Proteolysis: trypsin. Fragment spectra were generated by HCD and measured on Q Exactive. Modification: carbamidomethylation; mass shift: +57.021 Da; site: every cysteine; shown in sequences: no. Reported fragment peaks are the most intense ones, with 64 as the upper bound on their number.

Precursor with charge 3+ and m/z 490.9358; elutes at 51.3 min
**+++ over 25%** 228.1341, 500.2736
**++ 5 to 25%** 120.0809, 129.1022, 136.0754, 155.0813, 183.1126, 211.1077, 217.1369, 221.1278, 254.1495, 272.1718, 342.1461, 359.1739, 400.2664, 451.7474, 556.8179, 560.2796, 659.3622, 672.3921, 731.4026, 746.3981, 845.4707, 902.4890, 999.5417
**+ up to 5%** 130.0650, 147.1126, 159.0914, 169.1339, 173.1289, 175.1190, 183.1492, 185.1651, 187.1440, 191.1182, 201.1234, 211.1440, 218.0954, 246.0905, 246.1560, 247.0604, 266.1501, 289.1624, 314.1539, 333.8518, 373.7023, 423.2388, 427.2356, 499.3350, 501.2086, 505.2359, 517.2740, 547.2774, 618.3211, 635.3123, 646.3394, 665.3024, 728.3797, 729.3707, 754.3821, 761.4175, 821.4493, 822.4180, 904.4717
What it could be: {"LNMIPGVSCVKPR": "confident"}
PTMs: only the fixed ones; Theoretical neutral mass: 1469.7847 Da; Precursor error: +0.6 ppm
Fragment matches:
  155.0813 internal-PG
  175.1190 y1
  183.1492 internal-IP-CO
  211.1077 b2-NH3
  211.1440 internal-IP
  218.0954 internal-NM-CO
  228.1341 b2
  246.0905 internal-NM
  254.1495 internal-PGV
  272.1718 y2
  342.1461 b3-NH3
  359.1739 b3
  373.7023 y6++
  400.2664 y3
  423.2388 y7++
  451.7474 y8++
  499.3350 y4
  500.2736 y9++
  556.8179 y10++
  659.3622 y5
  729.3707 y6-NH3
  746.3981 y6
  845.4707 y7
  902.4890 y8
  999.5417 y9